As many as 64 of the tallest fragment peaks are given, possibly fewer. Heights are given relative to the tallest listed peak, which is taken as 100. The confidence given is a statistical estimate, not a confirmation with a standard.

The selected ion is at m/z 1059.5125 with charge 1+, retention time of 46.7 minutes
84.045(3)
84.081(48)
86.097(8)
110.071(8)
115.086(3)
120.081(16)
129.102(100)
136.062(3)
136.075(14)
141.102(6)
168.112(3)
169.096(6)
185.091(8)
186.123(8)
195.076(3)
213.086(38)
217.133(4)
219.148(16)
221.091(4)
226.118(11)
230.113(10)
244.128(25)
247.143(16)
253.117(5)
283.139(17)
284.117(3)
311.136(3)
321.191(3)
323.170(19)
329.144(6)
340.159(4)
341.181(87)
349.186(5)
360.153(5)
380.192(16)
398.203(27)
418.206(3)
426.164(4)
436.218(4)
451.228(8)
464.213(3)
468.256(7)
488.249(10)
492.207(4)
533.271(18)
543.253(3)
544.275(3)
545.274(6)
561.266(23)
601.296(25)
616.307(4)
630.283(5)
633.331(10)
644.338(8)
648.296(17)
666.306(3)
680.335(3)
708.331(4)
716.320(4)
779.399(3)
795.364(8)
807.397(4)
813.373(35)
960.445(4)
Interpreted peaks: 253.117 = y2+, 601.296 = y5+, 716.320 = y6+, 813.373 = y7+, 960.445 = y8+, 247.143 = b2+, 644.338 = b6+, 807.397 = b7+, 795.364 = y7-H2O+, 219.148 = a2+, 84.081 = K-NH3 immonium, 120.081 = F immonium, 136.075 = Y immonium
Candidates: {"VFPDKGYSF": "firm"}
Formula: C52H70N10O14
Calculated mass: 1058.5073 Da
Explained intensity: 25%
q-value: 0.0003
Protein match: Cytotoxic granule associated RNA binding protein TIA1 (TIA1, P31483)
Position in protein: 245-253
Taxon: Homo sapiens
Observed mass: 1058.505 Da

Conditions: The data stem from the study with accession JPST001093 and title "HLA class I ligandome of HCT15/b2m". The sample comes from Homo sapiens. No protease was added before measurement. Measured on Q Exactive.